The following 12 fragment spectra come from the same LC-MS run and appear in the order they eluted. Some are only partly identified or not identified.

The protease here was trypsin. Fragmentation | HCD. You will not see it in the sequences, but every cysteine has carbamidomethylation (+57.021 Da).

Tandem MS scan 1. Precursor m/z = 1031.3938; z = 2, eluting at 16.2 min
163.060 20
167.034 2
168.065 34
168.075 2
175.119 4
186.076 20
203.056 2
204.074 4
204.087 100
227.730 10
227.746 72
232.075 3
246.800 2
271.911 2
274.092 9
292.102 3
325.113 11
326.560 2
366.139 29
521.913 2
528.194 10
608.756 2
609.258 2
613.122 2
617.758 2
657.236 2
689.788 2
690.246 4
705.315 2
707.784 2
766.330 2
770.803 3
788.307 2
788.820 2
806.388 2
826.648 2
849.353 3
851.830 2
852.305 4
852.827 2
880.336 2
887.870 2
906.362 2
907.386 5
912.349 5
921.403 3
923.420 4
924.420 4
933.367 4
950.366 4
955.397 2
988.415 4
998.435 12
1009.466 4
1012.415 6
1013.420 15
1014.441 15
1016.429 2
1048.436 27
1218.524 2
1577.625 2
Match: not identified

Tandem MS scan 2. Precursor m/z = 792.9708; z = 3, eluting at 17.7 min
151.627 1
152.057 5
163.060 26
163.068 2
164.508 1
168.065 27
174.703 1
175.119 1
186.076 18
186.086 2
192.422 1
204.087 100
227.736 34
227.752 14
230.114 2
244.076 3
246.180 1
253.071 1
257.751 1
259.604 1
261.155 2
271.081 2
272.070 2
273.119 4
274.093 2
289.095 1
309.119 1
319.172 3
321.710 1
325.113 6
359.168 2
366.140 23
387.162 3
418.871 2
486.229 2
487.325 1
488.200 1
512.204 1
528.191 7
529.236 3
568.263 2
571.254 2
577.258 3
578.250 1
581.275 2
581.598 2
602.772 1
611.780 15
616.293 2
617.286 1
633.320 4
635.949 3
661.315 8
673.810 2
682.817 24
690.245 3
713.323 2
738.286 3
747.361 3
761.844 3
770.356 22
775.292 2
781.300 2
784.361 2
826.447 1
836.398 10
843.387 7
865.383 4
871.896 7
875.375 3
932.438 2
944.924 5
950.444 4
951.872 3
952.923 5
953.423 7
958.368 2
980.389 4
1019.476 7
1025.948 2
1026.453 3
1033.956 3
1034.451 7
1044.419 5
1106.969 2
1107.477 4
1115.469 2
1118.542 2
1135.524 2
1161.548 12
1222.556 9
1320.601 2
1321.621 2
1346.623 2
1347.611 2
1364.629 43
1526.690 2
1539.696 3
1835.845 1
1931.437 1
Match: ECQGGSERPCSGNGYCSGDGSR, probable, 90%
Formula: C88H137N33O39S3
Residues the ladder does not order: E1-C2, G5-N13, G14-Y15, S17-D19, G20-S21
Peak assignments:
175.12,y_1
272.07,b_2-H2O
319.17,y_3
528.19,y_10-NH3++
578.25,y_6
738.29,y_7
951.87,y_18++
958.37,y_9
980.39,y_19++
1044.42,y_20++

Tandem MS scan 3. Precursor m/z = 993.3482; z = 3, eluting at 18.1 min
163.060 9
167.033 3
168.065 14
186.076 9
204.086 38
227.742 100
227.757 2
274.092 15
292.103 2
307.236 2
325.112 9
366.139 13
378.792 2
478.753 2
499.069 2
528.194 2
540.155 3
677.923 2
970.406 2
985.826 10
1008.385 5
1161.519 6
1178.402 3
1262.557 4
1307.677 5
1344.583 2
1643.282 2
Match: LQSSGCCSQPSGGSSCCGGDSGQHSGGCC, possible, 60%
Peak assignments:
540.16,y_5
985.83,y_20++
1008.39,b_9
1178.40,y_12

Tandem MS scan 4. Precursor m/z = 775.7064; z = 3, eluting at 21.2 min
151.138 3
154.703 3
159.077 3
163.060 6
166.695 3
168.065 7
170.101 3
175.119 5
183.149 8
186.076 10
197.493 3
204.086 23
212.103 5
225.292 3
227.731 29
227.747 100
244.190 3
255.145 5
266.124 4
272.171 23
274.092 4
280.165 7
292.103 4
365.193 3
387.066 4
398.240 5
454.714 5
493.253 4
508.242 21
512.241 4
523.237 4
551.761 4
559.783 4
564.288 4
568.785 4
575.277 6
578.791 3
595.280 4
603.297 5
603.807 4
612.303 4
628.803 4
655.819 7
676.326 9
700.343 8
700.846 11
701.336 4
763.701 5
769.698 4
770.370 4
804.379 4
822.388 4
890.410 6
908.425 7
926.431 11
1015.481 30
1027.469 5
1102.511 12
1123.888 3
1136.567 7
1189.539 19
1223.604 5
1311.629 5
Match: none found

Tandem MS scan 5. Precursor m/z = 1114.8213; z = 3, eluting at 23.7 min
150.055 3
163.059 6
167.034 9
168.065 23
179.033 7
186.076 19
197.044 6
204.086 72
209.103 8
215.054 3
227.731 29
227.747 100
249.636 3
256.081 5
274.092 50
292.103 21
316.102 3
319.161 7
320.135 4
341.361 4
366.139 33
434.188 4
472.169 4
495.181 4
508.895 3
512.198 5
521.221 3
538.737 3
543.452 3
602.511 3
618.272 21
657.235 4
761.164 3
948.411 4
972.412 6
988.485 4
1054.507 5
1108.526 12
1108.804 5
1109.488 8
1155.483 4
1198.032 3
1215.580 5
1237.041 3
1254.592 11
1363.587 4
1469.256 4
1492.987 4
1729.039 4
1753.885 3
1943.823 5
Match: HAEQNGPVDGQGDNPGTQAAEHGADTAVPSDGDK, possible, 60%
Peak assignments:
209.10,b_2
319.16,y_3
320.14,b_3-H2O
434.19,y_4
521.22,y_5
618.27,y_6
948.41,b_9
1198.03,y_25++

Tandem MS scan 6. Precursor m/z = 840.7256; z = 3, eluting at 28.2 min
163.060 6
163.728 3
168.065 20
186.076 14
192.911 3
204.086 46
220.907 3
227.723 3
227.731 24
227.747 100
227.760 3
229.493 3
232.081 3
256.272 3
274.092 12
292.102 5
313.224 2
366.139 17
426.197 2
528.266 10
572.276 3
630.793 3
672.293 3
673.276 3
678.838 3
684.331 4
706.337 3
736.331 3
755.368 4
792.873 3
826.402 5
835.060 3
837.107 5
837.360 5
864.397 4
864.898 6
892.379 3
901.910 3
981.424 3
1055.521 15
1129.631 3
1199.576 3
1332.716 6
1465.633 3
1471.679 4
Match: LQSTEFSPSGSEAGSPGLQNGEGQR, possible, 60%
Peak assignments:
528.27,y_10++
706.34,b_6
835.06,precursor-NH3+++
864.40,y_18++
864.90,y_18++ M+1
1055.52,y_10
1199.58,y_12
1465.63,b_15
Likely co-fragmented peptide: TPGAAASGAAASSNDGNCGCLPNPGTFEECHRK (4+), giving b_9 684.33, b_10 755.37, b_11 826.40, y_12 1471.68

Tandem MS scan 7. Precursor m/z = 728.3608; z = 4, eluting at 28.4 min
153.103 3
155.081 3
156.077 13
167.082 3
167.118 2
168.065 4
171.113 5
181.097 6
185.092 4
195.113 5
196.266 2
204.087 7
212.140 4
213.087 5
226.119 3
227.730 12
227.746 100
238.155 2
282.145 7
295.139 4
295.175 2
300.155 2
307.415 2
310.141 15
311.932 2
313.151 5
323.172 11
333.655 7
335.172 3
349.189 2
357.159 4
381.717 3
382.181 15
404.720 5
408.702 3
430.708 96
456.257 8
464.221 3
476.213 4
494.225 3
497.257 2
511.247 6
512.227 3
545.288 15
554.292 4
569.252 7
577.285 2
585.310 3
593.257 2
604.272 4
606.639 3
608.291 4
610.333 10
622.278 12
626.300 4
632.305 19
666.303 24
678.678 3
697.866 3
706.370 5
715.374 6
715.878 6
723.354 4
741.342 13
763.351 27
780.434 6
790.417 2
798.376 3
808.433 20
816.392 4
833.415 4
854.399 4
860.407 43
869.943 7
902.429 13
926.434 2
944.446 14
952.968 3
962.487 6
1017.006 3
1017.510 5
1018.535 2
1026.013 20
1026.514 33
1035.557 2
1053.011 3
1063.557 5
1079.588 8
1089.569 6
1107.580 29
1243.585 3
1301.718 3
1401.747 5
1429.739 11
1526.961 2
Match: RPTTPGPTPTTPPQPPDPSQPPPGPMQH, probable, 90%
Formula: C128H196N36O40S
Residues the ladder does not order: R1-T4, P5-G6, P7-T8, P9-T11, P12-Q14, P15-D17, P18-Q20, P25-Q27
Peak assignments:
155.08,int(PG)
156.08,y_1
167.08,int(PS-H2O)
167.12,int(PP-CO)
185.09,int(PS)
195.11,int(PP)
213.09,int(PD)
226.12,int(PQ)
282.15,int(PTT-H2O)
295.14,int(PSQ-H2O)
300.16,int(PTT)
310.14,int(PPD)
313.15,int(PSQ)
323.17,int(PPQ)
333.66,y_6++
349.19,int(PPPG)
357.16,int(PMQ)
382.18,y_7++
404.72,b_8++
430.71,y_8++
456.26,b_4
494.23,int(PPDPS)
512.23,y_4
545.29,b_11-H2O++
554.29,b_11++
569.25,y_5
577.29,int(PPPGPM)
608.29,int(PPGPMQ)
610.33,b_6
632.31,int(PPQPPD)
666.30,y_6
706.37,b_14-H2O++
715.37,b_14++
715.88,b_14++ M+1
741.34,y_14++
763.35,y_7
780.43,a_8
790.42,b_8-H2O
808.43,b_8
860.41,y_8
869.94,b_17++
902.43,y_17++
944.45,y_18-NH3++
1017.01,b_20-H2O++
1017.51,b_20-NH3++
1026.01,b_20++
1026.51,b_20++ M+1
1079.59,a_11
1089.57,b_11-H2O
1107.58,b_11
1401.75,a_14
1429.74,b_14

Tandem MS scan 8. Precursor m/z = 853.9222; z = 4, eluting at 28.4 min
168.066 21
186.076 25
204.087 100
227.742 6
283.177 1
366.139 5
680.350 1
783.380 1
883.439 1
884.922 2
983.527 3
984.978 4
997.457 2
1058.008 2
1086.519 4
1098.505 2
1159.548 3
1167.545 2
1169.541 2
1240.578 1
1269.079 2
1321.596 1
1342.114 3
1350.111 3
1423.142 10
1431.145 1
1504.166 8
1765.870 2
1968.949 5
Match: KVLDGLTASSPGSGSSSGSNSGGAGSGSVHPGGTAGVLR, possible, 60%
Peak assignments:
984.98,y_23++
1342.11,b_31++
1968.95,y_23

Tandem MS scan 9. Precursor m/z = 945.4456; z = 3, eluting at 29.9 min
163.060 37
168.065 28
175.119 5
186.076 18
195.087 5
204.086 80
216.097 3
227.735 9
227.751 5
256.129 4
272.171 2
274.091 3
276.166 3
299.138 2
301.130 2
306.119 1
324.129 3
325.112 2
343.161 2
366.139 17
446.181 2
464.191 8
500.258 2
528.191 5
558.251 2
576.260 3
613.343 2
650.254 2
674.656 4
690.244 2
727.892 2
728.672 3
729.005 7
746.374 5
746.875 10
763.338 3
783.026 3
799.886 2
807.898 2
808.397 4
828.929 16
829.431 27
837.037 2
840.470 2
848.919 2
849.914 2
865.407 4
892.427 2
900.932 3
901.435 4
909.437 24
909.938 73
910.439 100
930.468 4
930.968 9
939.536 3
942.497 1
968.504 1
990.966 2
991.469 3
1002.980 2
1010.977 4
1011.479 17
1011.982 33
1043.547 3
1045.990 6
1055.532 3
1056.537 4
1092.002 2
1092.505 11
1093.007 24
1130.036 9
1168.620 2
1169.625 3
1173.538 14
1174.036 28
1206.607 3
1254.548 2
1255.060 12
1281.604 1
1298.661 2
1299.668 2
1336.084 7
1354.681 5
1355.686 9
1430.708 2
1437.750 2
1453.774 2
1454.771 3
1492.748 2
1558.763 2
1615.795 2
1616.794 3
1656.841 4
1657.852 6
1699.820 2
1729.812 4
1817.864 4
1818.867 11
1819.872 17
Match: SSVSQSPAPTYPSDSHYTSLEQNVPR, probable, 90%
Formula: C121H184N34O45
Residues the ladder does not order: S1-S6, P7-A8, P9-Y11, P12-D14, S15-H16, S19-E21, Q22-V24
Peak assignments:
175.12,y_1
256.13,b_3-H2O
272.17,y_2
343.16,b_4-H2O
558.25,b_6-H2O
576.26,b_6
613.34,y_5
865.41,y_15++
942.50,y_8
1043.55,y_9
1045.99,y_18++
1130.04,y_20++
1206.61,y_10
1430.71,y_12
1729.81,y_15

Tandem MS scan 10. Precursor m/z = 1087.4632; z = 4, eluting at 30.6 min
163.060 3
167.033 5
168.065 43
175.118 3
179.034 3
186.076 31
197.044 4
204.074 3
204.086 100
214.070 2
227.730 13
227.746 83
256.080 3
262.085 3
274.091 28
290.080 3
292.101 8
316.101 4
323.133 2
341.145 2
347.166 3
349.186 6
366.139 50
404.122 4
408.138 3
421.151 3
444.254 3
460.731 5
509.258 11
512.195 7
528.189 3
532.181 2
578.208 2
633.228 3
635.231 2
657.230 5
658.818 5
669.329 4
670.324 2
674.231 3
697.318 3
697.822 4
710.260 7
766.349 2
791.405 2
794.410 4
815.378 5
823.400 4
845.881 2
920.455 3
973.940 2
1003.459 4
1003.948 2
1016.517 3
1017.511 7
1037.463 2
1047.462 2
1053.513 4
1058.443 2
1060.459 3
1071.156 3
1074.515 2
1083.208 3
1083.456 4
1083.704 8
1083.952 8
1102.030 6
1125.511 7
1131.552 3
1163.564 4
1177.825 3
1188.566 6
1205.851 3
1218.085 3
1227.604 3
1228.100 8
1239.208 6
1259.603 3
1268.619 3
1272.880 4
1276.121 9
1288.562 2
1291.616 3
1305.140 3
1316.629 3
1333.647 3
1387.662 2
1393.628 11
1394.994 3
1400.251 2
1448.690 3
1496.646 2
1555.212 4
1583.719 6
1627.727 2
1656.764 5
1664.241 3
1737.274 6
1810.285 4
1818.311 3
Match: CENQTTCNEATQSSCSQLKDPYDVHPGDQSDSNASFLR, possible, 60%
Peak assignments:
175.12,y_1
262.09,a_2
290.08,b_2
404.12,b_3
532.18,b_4
633.23,b_5
697.32,y_13++
697.82,y_13++ M+1
794.41,y_7
815.38,y_15++
1060.46,y_19++
1083.21,precursor-NH3++++
1083.46,precursor-NH3++++ M+1
1083.70,precursor-NH3++++ M+2
1083.95,precursor-NH3++++ M+3
1393.63,y_13

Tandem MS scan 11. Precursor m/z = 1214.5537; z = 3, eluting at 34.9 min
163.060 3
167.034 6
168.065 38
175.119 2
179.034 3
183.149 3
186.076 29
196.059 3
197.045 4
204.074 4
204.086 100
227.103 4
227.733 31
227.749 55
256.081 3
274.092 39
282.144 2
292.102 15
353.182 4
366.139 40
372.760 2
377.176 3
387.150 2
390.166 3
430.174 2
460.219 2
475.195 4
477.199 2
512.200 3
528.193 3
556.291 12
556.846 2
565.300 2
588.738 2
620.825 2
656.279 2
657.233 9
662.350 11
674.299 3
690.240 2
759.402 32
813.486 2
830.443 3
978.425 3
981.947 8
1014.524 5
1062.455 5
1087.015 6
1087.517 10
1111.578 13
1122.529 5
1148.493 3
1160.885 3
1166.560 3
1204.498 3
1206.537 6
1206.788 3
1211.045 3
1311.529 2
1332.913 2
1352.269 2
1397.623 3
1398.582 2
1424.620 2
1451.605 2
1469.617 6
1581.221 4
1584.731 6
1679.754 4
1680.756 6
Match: MSNAAPSSDSSLYSAPLPEYSSCQPPSAPPPSYAK, probable, 90%
Formula: C158H237N39O56S2
Residues the ladder does not order: M1-A5, P6-L12, Y13-S14, P16-L17, P18-Q24, P26-S27, P31-K35
Peak assignments:
475.20,b_5
556.29,y_11++
565.30,y_5
662.35,y_6
759.40,y_7
830.44,y_8
981.95,y_18++
1014.52,y_10
1087.02,y_20++
1087.52,y_20++ M+1
1111.58,y_11
1122.53,y_21++
1148.49,b_12
1398.58,b_14
1451.61,b_15-H2O
1469.62,b_15
1679.75,b_17
1680.76,b_17 M+1

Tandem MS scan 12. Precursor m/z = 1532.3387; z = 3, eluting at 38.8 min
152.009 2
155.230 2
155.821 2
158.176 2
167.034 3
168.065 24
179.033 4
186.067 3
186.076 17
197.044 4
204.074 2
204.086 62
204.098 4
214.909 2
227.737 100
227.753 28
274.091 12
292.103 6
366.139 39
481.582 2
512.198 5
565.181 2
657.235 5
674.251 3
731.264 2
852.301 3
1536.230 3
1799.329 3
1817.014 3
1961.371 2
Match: unassigned